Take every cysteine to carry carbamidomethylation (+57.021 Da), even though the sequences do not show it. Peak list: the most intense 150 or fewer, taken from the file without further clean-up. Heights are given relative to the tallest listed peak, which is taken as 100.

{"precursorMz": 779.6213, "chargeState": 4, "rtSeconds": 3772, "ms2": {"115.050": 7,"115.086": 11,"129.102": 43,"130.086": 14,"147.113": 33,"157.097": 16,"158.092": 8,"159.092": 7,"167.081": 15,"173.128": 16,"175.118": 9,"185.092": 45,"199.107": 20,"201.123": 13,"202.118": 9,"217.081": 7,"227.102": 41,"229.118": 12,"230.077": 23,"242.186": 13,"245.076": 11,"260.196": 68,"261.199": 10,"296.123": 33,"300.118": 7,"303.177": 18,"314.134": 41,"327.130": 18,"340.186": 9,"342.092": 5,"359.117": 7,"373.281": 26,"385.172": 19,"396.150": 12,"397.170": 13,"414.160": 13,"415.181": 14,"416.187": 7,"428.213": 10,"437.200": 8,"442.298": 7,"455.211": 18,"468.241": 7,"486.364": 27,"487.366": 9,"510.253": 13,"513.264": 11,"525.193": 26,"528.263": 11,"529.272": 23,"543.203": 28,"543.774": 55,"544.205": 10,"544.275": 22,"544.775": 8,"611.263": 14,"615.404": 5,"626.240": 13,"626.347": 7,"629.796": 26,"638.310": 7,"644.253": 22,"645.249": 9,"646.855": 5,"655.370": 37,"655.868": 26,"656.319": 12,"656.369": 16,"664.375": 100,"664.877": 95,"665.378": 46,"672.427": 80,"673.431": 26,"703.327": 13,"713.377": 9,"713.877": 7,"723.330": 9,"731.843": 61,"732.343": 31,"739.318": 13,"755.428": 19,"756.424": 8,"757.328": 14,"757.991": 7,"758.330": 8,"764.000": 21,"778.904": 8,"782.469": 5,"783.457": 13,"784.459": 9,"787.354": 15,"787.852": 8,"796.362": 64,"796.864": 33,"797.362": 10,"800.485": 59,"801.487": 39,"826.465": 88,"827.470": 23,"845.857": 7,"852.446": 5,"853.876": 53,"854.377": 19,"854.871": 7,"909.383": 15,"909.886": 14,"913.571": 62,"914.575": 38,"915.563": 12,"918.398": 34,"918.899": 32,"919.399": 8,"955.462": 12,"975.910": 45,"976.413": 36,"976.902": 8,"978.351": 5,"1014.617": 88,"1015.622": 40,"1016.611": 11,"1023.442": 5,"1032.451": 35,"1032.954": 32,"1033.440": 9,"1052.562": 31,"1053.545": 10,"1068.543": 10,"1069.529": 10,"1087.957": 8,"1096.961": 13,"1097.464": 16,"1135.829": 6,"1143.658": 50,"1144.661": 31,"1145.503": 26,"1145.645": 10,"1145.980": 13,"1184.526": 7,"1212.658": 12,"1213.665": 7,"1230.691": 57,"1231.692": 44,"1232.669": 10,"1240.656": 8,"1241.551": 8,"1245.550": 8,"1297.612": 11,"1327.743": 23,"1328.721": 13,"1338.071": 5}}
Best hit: LSLKPSEAPELDEDEGFGDWSQRPEQR (99%)
Modified residues: none | Elemental formula: C134H203N37O49 | Calculated monoisotopic mass: 3114.4530 Da | Precursor mass error: +1.0 ppm | Cleavages seen: 17 of 26 | Protein match: Lymphocyte-specific protein 1 (LSP1, P33241) | Protein positions: 65-91 | Neutral mass: 3114.456 Da | Order not fixed by the main ion series: L1-S2, L3-K4, P5-S6, P9-E10, G18-D19, W20-R23, P24-E25
Fragment ions: 158.092 is y1-NH3 | 159.092 is imm(W) | 173.128 is a2 | 175.118 is y1 | 201.123 is b2 | 296.123 is int PSE-H2O | 303.177 is y2 | 314.134 is int PSE | 340.186 is int PEL | 385.172 is int PSEA | 442.298 is b4 | 455.211 is int PELD | 529.272 is y4 | 543.774 is y8(2+) | 544.275 is y8(2+) isotope | 544.775 is y8(2+) 2nd isotope | 611.263 is int PSEAPE | 629.796 is y10(2+) | 703.327 is y11(2+) | 723.330 is y12-NH3(2+) | 731.843 is y12(2+) | 732.343 is y12(2+) isotope | 755.428 is b7 | 764.000 is y19(3+) | 787.354 is y13-H2O(2+) | 787.852 is y13-H2O(2+) isotope | 796.362 is y13(2+) | 796.864 is y13(2+) isotope | 797.362 is y13(2+) 2nd isotope | 826.465 is b8 | 827.470 is b8 isotope | 853.876 is y14(2+) | 854.377 is y14(2+) isotope | 854.871 is y14(2+) 2nd isotope | 918.398 is y15(2+) | 918.899 is y15(2+) isotope | 919.399 is y15(2+) 2nd isotope | 975.910 is y16(2+) | 976.413 is y16(2+) isotope | 1023.442 is y17-H2O(2+) | 1032.451 is y17(2+) | 1032.954 is y17(2+) isotope | 1052.562 is b10 | 1145.503 is y19(2+) | 1245.550 is y21(2+)

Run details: The specimen is from Homo sapiens. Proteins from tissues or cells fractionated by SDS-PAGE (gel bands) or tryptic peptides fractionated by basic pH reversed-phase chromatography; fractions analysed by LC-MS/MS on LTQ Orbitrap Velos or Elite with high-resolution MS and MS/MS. Spectra were acquired by HCD fragmentation.